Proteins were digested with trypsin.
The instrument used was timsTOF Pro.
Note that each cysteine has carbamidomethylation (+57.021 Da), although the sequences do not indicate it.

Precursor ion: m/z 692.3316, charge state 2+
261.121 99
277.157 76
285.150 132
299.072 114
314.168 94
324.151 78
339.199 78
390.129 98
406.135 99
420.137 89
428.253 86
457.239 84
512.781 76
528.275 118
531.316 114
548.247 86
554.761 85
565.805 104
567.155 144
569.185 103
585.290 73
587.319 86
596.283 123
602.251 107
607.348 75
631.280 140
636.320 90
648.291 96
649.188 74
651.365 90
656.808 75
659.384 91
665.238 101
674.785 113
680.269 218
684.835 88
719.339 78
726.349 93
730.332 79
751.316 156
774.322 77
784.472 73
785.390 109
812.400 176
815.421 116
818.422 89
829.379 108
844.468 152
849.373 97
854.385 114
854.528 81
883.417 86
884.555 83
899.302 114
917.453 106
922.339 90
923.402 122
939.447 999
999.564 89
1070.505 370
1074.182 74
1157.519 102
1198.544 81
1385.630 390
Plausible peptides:
- ALEMGACDYILK (weak)
Ions assigned: y8+ 939.447; y9+ 1070.505; y11-NH3++ 648.291; b3+ 314.168; y5+ 651.365; y11++ 656.808